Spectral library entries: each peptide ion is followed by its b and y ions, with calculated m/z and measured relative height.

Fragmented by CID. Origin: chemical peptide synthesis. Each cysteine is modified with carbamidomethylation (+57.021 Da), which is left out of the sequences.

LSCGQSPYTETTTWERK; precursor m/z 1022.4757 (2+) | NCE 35
1411.685 | 100 = y11,
922.418 | 76 = y15^2,
1498.717 | 48 = y12,
921.479 | 36 = y7,
1151.569 | 24 = y9,
965.934 | 22 = y16^2,
618.336 | 18 = y4,
719.383 | 17 = y5,
820.431 | 16 = y6,
842.402 | 16 = y14^2,
1050.521 | 16 = y8,
706.346 | 9 = y11^2,
749.862 | 8 = y12^2,
893.382 | 8 = b8,
1314.632 | 8 = y10,
949.423 | 7 = b16^2,
994.430 | 6 = b9,
303.214 | 5 = y2,
432.257 | 5 = y3,
633.266 | 5 = b6,
1123.472 | 5 = b10,
1683.797 | 5 = y14,
546.234 | 3 = b5,
1224.520 | 3 = b11,
1325.568 | 3 = b12,
1426.615 | 3 = b13,
1741.737 | 3 = b15,
361.154 | 2 = b3,
418.175 | 2 = b4,
813.892 | 2 = y13^2,
1626.776 | 2 = y13,
730.319 | 1 = b7,
1897.839 | 1 = b16

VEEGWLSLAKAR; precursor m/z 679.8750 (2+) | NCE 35
565.819 | 100 = y10^2,
645.404 | 82 = y6,
758.488 | 72 = y7,
501.298 | 32 = y9^2,
1001.589 | 29 = y9,
630.341 | 27 = y11^2,
445.288 | 26 = y4,
1130.632 | 24 = y10,
558.372 | 19 = y5,
944.568 | 19 = y8,
374.251 | 15 = y3,
557.301 | 10 = b10^2,
229.118 | 9 = b2,
601.262 | 9 = b5,
246.156 | 7 = y2,
714.346 | 7 = b6,
472.787 | 5 = y8^2,
1184.631 | 5 = b11,
358.161 | 4 = b3,
415.182 | 3 = b4,
1113.594 | 3 = b10,
379.748 | 2 = y7^2,
801.378 | 2 = b7,
914.462 | 2 = b8,
985.499 | 2 = b9,
323.206 | 1 = y6^2

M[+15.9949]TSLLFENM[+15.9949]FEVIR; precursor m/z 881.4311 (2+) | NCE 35
1200.572 | 100 = y9,
1053.503 | 54 = y8,
924.461 | 42 = y7,
1313.656 | 39 = y10,
663.382 | 15 = y5,
562.291 | 14 = b5,
810.418 | 14 = y6,
387.271 | 13 = y3,
516.314 | 13 = y4,
838.401 | 13 = b7,
1587.743 | 12 = b13,
1375.591 | 10 = b11,
709.359 | 8 = b6,
1426.740 | 8 = y11,
288.203 | 7 = y2,
1474.659 | 7 = b12,
449.206 | 6 = b4,
1246.548 | 6 = b10,
1513.772 | 6 = y12,
952.444 | 5 = b8,
1099.480 | 5 = b9,
657.332 | 4 = y10^2,
757.390 | 4 = y12^2,
527.255 | 3 = y8^2,
807.913 | 3 = y13^2,
600.790 | 2 = y9^2,
249.090 | 1 = b2,
336.122 | 1 = b3

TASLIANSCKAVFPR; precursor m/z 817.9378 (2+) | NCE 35
1149.583 | 100 = y10,
1078.546 | 61 = y9,
419.240 | 45 = y3,
1216.635 | 39 = b12,
731.895 | 37 = y13^2,
964.503 | 33 = y8,
589.346 | 29 = y5,
631.837 | 29 = y11^2,
1262.667 | 24 = y11,
688.379 | 22 = y12^2,
877.471 | 22 = y7,
272.172 | 20 = y2,
518.309 | 18 = y4,
575.295 | 18 = y10^2,
1363.704 | 18 = b13,
717.441 | 12 = y6,
1117.567 | 12 = b11,
486.292 | 8 = b5,
671.372 | 8 = b7,
373.208 | 6 = b4,
539.777 | 6 = y9^2,
682.356 | 6 = b13^2,
758.404 | 6 = b8,
767.414 | 6 = y14^2,
260.124 | 4 = b3,
482.755 | 4 = y8^2,
557.329 | 4 = b6,
608.821 | 4 = b12^2,
918.435 | 4 = b9,
1046.530 | 4 = b10,
1375.751 | 4 = y12,
1462.783 | 4 = y13,
559.287 | 2 = b11^2

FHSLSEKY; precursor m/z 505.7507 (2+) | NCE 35
726.367 | 100 = y6,
285.135 | 93 = b2,
432.217 | 38 = y7^2,
182.081 | 32 = y1,
701.325 | 30 = b6,
415.214 | 25 = b7^2,
829.420 | 22 = b7,
286.645 | 14 = b5^2,
639.335 | 14 = y5,
372.167 | 11 = b3,
310.176 | 10 = y2,
526.251 | 9 = y4,
485.251 | 5 = b4,
572.283 | 5 = b5,
439.219 | 4 = y3,
351.166 | 2 = b6^2,
863.426 | 2 = y7

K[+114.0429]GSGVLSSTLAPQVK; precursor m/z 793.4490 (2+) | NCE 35
471.293 | 100 = y4,
1115.605 | 84 = b11,
1043.609 | 67 = y10,
930.525 | 62 = y9,
1044.568 | 49 = b10,
656.373 | 41 = b6,
543.289 | 38 = b5,
542.330 | 35 = y5,
843.493 | 29 = y8,
931.484 | 24 = b9,
756.461 | 18 = y7,
1199.699 | 17 = y12,
655.414 | 16 = y6,
743.405 | 16 = b7,
1286.731 | 15 = y13,
300.167 | 10 = b2,
387.199 | 8 = b3,
1142.678 | 8 = y11,
830.437 | 7 = b8,
444.220 | 5 = b4,
1343.753 | 5 = y14,
1439.785 | 5 = b14,
720.396 | 4 = b14^2,
246.181 | 3 = y2,
1340.717 | 3 = b13,
374.240 | 2 = y3,
643.869 | 2 = y13^2,
672.380 | 2 = y14^2,
1212.658 | 2 = b12,
378.734 | 1 = y7^2,
558.306 | 1 = b11^2,
600.353 | 1 = y12^2,
606.833 | 1 = b12^2,
670.862 | 1 = b13^2